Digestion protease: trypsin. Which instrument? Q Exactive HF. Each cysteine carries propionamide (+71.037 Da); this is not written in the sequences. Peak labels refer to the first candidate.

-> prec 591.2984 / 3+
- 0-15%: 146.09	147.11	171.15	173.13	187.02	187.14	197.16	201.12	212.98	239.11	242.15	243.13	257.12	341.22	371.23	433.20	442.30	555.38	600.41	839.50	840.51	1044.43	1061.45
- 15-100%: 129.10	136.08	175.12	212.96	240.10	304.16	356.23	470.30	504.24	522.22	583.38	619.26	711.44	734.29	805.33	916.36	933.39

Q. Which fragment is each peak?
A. y1 at 175.12; y2 at 304.16; y3 at 433.20; y4 at 504.24; y5 at 619.26; y6 at 734.29; y7 at 805.33; y8 at 933.39; y9 at 1061.45; b3 at 371.23; b4 at 470.30; b5 at 583.38; b6 at 711.44; b6++ at 356.23; b7 at 839.50; y8-NH3 at 916.36; y9-NH3 at 1044.43; y9-H2O++ at 522.22; a4 at 442.30; a5 at 555.38; internal LQ at 242.15; internal IQ(deam) at 243.13; internal QQ at 257.12; internal VLQ at 341.22

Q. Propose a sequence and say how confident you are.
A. KIQ(deam)VLQQQADDAEER - fairly high, 95%

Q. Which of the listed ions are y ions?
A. y1, y2, y3, y4, y5, y6, y7, y8 and y9.

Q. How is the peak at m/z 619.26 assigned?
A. What appears at m/z 619.26 is y5, namely the last 5 residues (DAEER), charge 1+.

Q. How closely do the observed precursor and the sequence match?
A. Calculation gives m/z 591.2989, hence an error of -0.8 ppm.